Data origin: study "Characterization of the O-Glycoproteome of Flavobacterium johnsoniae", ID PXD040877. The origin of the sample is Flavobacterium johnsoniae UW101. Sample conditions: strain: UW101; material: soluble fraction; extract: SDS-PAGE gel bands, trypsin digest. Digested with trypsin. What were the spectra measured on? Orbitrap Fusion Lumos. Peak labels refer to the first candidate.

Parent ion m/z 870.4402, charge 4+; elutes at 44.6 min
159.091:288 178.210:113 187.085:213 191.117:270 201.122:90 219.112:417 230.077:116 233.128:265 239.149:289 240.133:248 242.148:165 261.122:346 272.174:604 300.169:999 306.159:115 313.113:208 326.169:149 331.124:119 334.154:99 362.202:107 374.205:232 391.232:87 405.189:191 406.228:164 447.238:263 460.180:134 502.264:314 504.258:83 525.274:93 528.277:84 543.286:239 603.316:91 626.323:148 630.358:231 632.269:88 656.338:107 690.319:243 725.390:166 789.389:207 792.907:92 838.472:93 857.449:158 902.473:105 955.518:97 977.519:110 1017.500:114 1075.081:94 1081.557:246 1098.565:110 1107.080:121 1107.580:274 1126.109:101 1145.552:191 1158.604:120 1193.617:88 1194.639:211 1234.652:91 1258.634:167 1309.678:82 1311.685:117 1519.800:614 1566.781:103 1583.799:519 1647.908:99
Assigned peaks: Imm-W (159.09), int(LGA) (242.15), a(2) (272.17), b(2) (300.17), int(DNT-18) (313.11), int(PLD) (326.17), int(DNT) (331.12), int(PYL) (374.21), int(WFA) (405.19), y(4) (406.23), b(3) (447.24), int(PYLQ) (502.26), int(WFAV) (504.26), y(5)-18 (525.27), y(5) (543.29), y(6)-64 (626.32), int(PYLQK) (630.36), y(6) (690.32), y(7)-64 (725.39), y(7) (789.39), y(8)-64 (838.47), y(8) (902.47), y(9) (1017.50), y(20)-64(2+) (1075.08), y(11)-64 (1081.56), y(20)-17(2+) (1098.57), y(20)(2+) (1107.08), y(20)(2+) 13C (1107.58), y(11) (1145.55), b(20)-18(2+) (1158.60), y(12)-64 (1194.64), y(12) (1258.63), y(15)-64 (1519.80), y(15)-17 (1566.78), y(15) (1583.80), y(16)-64 (1647.91)
Candidate peptides:
1. IWFAVDNTFATPYLQKPLDLGADIVM(ox)HSATK - fairly confident
Modifications: oxidation on M26; Formula: C161H244N38O46S; Precursor error: -9.4 ppm; Explained intensity: 66%; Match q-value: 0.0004; Protein: Cystathionine gamma-lyase (Fjoh_0710, A5FM18); Protein's organism: Flavobacterium johnsoniae; Measured neutral mass: 3477.732 Da; Order not shown by the fragments: I1-W2, A4-T11, P12-K16, P17-D19, G21-A22, S28-K31